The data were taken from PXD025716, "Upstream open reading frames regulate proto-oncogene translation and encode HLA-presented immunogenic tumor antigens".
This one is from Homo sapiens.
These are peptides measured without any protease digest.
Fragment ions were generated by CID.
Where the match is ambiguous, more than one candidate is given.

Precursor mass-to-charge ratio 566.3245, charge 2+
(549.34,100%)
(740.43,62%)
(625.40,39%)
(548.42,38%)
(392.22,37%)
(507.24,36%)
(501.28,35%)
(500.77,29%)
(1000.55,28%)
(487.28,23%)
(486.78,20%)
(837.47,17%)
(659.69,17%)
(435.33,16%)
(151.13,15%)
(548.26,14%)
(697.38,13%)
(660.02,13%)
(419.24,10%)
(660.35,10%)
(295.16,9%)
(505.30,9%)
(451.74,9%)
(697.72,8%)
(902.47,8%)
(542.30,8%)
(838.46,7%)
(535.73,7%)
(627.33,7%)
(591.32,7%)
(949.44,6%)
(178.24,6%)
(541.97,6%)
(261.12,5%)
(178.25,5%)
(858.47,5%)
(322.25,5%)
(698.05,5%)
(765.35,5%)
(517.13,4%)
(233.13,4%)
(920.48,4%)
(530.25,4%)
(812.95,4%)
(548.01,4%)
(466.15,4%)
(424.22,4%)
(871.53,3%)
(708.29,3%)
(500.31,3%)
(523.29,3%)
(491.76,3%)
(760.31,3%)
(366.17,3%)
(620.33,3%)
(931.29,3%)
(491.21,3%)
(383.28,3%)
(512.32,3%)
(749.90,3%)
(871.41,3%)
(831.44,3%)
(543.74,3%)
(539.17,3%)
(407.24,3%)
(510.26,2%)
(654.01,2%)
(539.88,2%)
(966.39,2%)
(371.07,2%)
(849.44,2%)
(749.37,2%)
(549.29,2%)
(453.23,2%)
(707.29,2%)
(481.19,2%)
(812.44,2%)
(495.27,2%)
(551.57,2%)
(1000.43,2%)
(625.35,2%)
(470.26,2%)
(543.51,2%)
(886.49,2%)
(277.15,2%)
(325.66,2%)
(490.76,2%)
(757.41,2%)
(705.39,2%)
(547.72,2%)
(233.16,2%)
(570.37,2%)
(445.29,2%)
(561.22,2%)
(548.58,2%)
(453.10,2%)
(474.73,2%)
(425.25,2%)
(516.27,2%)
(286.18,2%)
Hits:
1. RLLEIDPYL | 99%
Mods: none
Error: +0.8 ppm
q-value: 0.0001
Marked peaks:
* 277.15 = y2-H2O
* 295.16 = y2
* 383.28 = b3
* 392.22 = y3
* 419.24 = b7(2+)
* 500.77 = b8(2+)
* 501.28 = b8(2+) iso1
* 507.24 = y4
* 512.32 = b4
* 620.33 = y5
* 625.40 = b5
* 740.43 = b6
* 749.37 = y6
* 1000.55 = b8
Looks chimeric with: VFDEAIRAVL, 2+, precursor 566.82. Ions: b4 491.21, b7 831.44, y8 886.49, b8 902.47